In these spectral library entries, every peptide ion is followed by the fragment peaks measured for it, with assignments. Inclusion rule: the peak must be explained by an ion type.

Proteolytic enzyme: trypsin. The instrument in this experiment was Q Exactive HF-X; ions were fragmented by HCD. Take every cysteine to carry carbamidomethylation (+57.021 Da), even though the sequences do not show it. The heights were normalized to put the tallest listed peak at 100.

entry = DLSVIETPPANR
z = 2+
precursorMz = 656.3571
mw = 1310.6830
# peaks
102.057 : 10 = immonium E, 159.115 : 8 = int SV-CO, 171.115 : 8 = int TP-CO, 175.121 : 20 = y(1)
185.167 : 9 = int VI-CO, 187.110 : 9 = int SV, 199.110 : 5 = int TP, 201.126 : 45 = a(2)
213.163 : 9 = int VI, 229.121 : 35 = b(2), 243.136 : 9 = int IE, 282.184 : 10 = int LSV-H2O
298.144 : 90 = b(3)-H2O, 300.198 : 6 = int LSV, 316.154 : 36 = b(3), 397.214 : 69 = b(4)-H2O
415.226 : 20 = b(4), 457.258 : 7 = y(4), 510.302 : 5 = b(5)-H2O, 528.312 : 6 = b(5)
537.289 : 8 = y(5)-NH3, 554.312 : 100 = y(5), 766.393 : 12 = y(7)-H2O, 767.378 : 5 = y(7)-NH3
784.404 : 82 = y(7), 879.479 : 6 = y(8)-H2O, 897.490 : 88 = y(8), 996.559 : 12 = y(9)
1083.590 : 10 = y(10)
END
Reliability: confident, 99%

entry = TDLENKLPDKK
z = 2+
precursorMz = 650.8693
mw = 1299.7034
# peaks
129.104 : 68 = y(1)-H2O, 130.088 : 20 = y(1)-NH3, 147.115 : 48 = y(1), 189.090 : 12 = a(2)
217.085 : 42 = b(2), 257.201 : 14 = y(2)-H2O, 275.211 : 100 = y(2), 330.170 : 24 = b(3)
341.187 : 22 = int PDK, 357.181 : 5 = int LEN, 390.243 : 4 = y(3), 421.768 : 5 = y(7)++
441.204 : 5 = b(4)-H2O, 454.274 : 7 = int KLPD, 459.213 : 12 = b(4), 469.282 : 7 = y(4)-H2O
477.283 : 5 = y(8)-H2O++, 485.281 : 5 = int LENK, 486.290 : 8 = y(8)++, 487.294 : 78 = y(4)
533.825 : 7 = y(9)-H2O++, 542.829 : 59 = y(9)++, 573.262 : 8 = b(5), 582.366 : 7 = y(5)-H2O
600.381 : 27 = y(5), 641.867 : 30 = precursor-H2O++, 642.357 : 28 = precursor-NH3++, 684.333 : 8 = b(6)-NH3
701.353 : 14 = b(6), 728.477 : 11 = y(6), 796.431 : 16 = b(7)-H2O, 814.441 : 64 = b(7)
842.516 : 26 = y(7), 971.562 : 23 = y(8), 1026.525 : 30 = b(9), 1084.651 : 9 = y(9)
1154.631 : 5 = b(10)
END
Reliability: confident, 99%